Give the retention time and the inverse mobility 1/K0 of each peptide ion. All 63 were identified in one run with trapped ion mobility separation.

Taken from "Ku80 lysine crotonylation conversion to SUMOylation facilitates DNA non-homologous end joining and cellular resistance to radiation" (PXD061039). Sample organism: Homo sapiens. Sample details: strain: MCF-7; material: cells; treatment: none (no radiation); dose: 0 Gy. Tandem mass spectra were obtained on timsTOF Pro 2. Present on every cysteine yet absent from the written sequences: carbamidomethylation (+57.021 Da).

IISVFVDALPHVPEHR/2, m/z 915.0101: 53.4 min, 1/K0 1.183
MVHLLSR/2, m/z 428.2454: 11.3 min, 1/K0 0.806
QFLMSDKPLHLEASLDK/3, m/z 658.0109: 43.5 min, 1/K0 0.900
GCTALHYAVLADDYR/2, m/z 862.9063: 34.3 min, 1/K0 1.137
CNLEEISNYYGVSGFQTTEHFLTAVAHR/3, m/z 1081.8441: 77.2 min, 1/K0 1.135
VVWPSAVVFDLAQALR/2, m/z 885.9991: 88.5 min, 1/K0 1.094
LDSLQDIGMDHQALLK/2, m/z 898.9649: 47.0 min, 1/K0 1.165
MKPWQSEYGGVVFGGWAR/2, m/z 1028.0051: 57.1 min, 1/K0 1.196
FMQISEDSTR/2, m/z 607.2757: 19.0 min, 1/K0 0.922
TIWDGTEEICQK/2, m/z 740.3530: 32.9 min, 1/K0 1.014
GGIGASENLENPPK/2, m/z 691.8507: 16.5 min, 1/K0 0.991
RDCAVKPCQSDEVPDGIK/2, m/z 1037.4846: 11.7 min, 1/K0 1.162
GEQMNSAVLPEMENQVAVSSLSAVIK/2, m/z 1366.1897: 77.8 min, 1/K0 1.354
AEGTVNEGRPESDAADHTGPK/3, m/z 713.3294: 5.7 min, 1/K0 0.919
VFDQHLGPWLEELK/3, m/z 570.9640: 59.7 min, 1/K0 0.808
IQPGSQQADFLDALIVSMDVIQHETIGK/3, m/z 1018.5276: 88.5 min, 1/K0 1.209
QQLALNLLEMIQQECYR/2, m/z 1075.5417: 81.6 min, 1/K0 1.222
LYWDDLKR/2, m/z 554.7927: 27.1 min, 1/K0 0.906
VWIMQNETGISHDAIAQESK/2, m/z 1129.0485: 40.0 min, 1/K0 1.256
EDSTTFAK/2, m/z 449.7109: 3.2 min, 1/K0 0.796
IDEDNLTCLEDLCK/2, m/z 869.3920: 50.4 min, 1/K0 1.099
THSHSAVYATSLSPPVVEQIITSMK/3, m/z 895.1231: 66.9 min, 1/K0 0.999
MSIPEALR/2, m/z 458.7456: 30.6 min, 1/K0 0.816
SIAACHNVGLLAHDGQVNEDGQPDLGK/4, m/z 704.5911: 29.7 min, 1/K0 0.956
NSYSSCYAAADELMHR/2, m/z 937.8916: 30.7 min, 1/K0 1.185
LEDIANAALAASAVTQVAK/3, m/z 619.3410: 62.2 min, 1/K0 0.971
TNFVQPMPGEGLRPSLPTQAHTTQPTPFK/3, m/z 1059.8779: 47.3 min, 1/K0 1.072
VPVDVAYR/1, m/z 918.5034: 16.6 min, 1/K0 1.159
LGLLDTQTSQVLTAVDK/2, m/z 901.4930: 62.7 min, 1/K0 1.126
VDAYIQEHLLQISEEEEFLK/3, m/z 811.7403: 70.8 min, 1/K0 0.975
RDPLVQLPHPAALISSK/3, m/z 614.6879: 43.2 min, 1/K0 0.866
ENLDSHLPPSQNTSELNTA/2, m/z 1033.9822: 29.7 min, 1/K0 1.149
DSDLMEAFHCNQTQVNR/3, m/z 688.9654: 34.4 min, 1/K0 0.899
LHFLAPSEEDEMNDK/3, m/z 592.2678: 29.2 min, 1/K0 0.823
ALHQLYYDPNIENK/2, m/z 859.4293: 26.2 min, 1/K0 1.097
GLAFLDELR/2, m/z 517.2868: 60.2 min, 1/K0 0.870
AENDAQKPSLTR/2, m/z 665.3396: 5.4 min, 1/K0 0.959
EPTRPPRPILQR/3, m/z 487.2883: 8.2 min, 1/K0 0.784
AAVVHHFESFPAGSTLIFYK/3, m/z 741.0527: 49.7 min, 1/K0 0.929
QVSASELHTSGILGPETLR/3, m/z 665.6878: 39.5 min, 1/K0 0.936
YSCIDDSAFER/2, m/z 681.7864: 24.3 min, 1/K0 0.979
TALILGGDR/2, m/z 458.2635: 21.7 min, 1/K0 0.858
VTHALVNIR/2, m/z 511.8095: 10.4 min, 1/K0 0.890
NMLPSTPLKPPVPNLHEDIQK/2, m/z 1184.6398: 46.4 min, 1/K0 1.294
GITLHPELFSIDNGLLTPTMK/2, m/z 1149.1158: 76.5 min, 1/K0 1.280
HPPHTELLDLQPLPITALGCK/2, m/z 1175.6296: 62.3 min, 1/K0 1.309
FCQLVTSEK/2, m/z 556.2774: 14.3 min, 1/K0 0.897
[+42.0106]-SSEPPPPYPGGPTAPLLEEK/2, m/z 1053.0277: 57.8 min, 1/K0 1.205
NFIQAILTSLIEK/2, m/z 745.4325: 88.7 min, 1/K0 1.035
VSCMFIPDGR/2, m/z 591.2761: 32.5 min, 1/K0 0.898
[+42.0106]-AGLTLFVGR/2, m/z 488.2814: 72.1 min, 1/K0 0.855
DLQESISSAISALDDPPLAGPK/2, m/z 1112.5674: 83.4 min, 1/K0 1.248
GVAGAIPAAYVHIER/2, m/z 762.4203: 35.9 min, 1/K0 1.122
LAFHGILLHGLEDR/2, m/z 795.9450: 44.0 min, 1/K0 1.134
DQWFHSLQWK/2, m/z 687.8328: 48.2 min, 1/K0 0.961
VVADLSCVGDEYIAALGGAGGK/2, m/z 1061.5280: 70.7 min, 1/K0 1.221
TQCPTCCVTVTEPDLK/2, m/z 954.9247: 30.1 min, 1/K0 1.137
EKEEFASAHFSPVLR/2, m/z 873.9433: 27.7 min, 1/K0 1.107
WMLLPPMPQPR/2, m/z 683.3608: 68.7 min, 1/K0 0.974
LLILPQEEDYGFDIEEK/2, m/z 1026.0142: 71.3 min, 1/K0 1.198
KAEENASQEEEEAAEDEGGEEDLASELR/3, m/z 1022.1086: 35.7 min, 1/K0 1.019
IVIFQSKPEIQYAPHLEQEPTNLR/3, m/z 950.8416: 49.4 min, 1/K0 1.053
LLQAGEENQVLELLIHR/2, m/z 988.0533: 71.1 min, 1/K0 1.273